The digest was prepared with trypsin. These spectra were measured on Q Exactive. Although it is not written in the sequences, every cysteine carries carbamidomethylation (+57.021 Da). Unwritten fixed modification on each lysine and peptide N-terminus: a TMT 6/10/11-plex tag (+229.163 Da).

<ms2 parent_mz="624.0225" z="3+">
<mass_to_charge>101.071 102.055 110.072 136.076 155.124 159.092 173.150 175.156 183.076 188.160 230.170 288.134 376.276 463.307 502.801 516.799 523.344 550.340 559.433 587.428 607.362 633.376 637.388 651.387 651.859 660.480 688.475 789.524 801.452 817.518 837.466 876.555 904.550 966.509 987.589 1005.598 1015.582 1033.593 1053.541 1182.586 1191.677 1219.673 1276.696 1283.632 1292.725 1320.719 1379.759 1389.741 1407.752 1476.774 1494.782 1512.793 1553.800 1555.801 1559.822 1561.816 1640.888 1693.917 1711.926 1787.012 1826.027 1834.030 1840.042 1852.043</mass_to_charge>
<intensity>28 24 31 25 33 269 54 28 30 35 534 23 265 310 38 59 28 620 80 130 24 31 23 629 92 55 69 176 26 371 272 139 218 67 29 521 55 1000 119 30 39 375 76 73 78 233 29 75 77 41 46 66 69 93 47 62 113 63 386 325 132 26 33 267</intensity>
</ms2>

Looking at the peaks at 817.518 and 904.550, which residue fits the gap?
The step is 87.032; serine (S) has residue mass 87.032 and matches it.

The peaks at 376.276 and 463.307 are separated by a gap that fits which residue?
They sit 87.031 apart, and that matches serine (S) (residue mass 87.032).

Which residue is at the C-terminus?
Lysine, written K.

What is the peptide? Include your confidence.
* KTESEWTSSK (prob. 0.99)

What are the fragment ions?
mz,ion
102.055,immonium E
159.092,immonium W
230.170,intact tag
288.134,int. WT
376.276,y1
463.307,y2
550.340,y3
559.433,a1
587.428,b1
633.376,y4-H2O
651.387,y4
651.859,b7-H2O²⁺
660.480,a2
688.475,b2
789.524,a3
817.518,b3
837.466,y5
876.555,a4
904.550,b4
966.509,y6
1005.598,a5
1015.582,b5-H2O
1033.593,b5
1053.541,y7
1182.586,y8
1191.677,a6
1219.673,b6
1283.632,y9
1292.725,a7
1320.719,b7
1379.759,a8
1389.741,b8-H2O
1407.752,b8
1476.774,b9-H2O
1494.782,b9